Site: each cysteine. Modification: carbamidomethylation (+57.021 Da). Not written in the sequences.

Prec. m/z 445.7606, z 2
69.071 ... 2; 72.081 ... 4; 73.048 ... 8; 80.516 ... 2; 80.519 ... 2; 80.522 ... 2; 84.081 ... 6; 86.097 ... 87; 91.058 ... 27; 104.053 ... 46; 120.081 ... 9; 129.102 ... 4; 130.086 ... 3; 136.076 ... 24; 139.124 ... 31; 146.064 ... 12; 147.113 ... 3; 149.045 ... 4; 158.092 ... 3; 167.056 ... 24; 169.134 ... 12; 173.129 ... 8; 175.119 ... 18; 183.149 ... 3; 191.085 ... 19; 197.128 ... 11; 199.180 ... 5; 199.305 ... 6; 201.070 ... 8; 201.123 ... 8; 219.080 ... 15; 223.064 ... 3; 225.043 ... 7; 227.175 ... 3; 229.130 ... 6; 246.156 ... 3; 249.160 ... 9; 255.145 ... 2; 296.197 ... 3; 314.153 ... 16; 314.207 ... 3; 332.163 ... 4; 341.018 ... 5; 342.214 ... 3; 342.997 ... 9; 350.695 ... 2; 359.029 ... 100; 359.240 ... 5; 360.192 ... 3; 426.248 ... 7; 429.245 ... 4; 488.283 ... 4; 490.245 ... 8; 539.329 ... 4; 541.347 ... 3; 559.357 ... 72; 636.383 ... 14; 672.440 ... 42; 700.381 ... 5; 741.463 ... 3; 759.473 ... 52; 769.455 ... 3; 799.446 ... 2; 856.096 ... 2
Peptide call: MSILSLAR
Certainty: near certain, 99%
Mods: none | Precursor error: +1.3 ppm | Bond coverage: 6 of 7 | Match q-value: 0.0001
Assignments:
mz,ion
86.097,L/I immonium
104.053,M immonium
158.092,y1-NH3
173.129,internal SI-CO
175.119,y1
191.085,a2
199.180,internal IL-CO
201.070,b2-H2O
201.123,internal SI
219.080,b2
227.175,internal IL
229.130,y2-NH3
246.156,y2
296.197,internal SIL-H2O
314.153,b3-H2O
314.207,internal SIL
332.163,b3
342.214,y3-NH3
359.240,y3
429.245,y4-NH3
541.347,y5-H2O
559.357,y5
672.440,y6
741.463,y7-H2O
759.473,y7

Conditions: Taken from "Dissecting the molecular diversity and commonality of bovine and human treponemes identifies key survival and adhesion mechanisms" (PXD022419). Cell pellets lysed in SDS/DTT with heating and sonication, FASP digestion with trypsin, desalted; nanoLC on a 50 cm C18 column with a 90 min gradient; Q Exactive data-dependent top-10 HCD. Recorded for this sample: organism: Treponema phagedenis; material: cell pellet. enzyme=trypsin. What were the spectra measured on? Q Exactive.